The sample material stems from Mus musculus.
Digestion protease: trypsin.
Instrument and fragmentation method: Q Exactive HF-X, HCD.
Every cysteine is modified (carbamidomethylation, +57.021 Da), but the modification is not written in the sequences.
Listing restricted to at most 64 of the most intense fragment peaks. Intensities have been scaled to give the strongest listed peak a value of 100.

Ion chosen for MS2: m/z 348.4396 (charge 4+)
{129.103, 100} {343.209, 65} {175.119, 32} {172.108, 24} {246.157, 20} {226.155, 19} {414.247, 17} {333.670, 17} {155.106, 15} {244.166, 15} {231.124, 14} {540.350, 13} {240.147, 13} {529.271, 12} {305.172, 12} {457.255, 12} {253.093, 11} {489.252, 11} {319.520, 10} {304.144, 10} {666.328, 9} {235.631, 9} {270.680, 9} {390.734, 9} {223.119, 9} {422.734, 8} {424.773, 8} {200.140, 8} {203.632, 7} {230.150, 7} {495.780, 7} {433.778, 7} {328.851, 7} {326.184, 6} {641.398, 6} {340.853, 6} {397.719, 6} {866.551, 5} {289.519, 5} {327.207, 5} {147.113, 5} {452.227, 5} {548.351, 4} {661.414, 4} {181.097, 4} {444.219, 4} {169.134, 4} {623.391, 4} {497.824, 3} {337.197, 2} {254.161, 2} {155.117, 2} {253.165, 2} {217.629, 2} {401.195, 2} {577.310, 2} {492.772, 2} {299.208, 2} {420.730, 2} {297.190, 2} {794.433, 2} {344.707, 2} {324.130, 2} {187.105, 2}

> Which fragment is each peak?
y1 175.12 | y2 246.16 | y3 343.21 | y3^2+ 172.11 | y4 414.25 | y5 529.27 | y6 666.33 | y6^2+ 333.67 | y7 794.43 | y7^2+ 397.72 | y9^2+ 495.78 | b2 304.14 | b3 401.20 | b8^2+ 489.25 | y3-17 326.18 | b2-64 240.15 | b3-64 337.20 | b6-64 661.41 | b7-18^2+ 422.73 | int. HDA 324.13 | int. KHDA 452.23 | int. PVKHD 577.31

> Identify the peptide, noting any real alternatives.
M[Oxidation]RPPVKHDAPAR 0.99
Probably mixed in: AKVTKPKTPAKPK [z=4] - y1 147.11 | b2 200.14 | y2 244.17 | b3 299.21 | y5 540.35 | y6 641.40 | y8 866.55